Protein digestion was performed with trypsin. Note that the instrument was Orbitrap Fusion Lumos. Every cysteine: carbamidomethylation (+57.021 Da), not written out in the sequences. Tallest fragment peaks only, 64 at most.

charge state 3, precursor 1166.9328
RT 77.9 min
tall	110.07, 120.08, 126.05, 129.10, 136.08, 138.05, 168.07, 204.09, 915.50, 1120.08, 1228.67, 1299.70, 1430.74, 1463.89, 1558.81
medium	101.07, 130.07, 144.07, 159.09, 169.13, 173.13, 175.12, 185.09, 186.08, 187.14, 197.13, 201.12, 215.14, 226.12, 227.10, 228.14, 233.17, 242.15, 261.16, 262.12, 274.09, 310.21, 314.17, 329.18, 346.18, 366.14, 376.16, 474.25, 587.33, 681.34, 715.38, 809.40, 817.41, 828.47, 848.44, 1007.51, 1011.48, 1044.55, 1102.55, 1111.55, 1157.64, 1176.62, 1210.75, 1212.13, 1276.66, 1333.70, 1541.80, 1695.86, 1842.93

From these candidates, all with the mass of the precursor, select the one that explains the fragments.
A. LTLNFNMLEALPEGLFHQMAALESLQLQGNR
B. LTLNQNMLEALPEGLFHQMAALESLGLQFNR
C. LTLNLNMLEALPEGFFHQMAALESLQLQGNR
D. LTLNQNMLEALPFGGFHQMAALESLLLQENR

The answer is LTLNFNMLEALPEGLFHQMAALESLQLQGNR, option A. Per candidate, the matched b and y ions number 21 for A, 3 for B, 17 for C and 3 for D.

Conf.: firm
Annotated peaks:
ion	m/z
immonium Q	101.07
immonium H	110.07
immonium F	120.08
internal SL-CO	173.13
y1	175.12
a2	187.14
b2-H2O	197.13
internal SL	201.12
b2	215.14
internal PE	227.10
internal LN	228.14
internal LF-CO	233.17
internal LQ	242.15
internal LF	261.16
internal NF	262.12
b3-H2O	310.21
internal LEA	314.17
internal TLN	329.18
y3	346.18
internal NFN	376.16
y4	474.25
y5	587.33
y6	715.38
b7-NH3	817.41
y7	828.47
y15++	848.44
y8	915.50
y9	1044.55
y20-NH3++	1111.55
y20++	1120.08
y10	1157.64
y21++	1176.62
y22++	1212.13
y11	1228.67
y23++	1276.66
y12	1299.70
y13	1430.74
y14	1558.81
y15	1695.86
y16	1842.93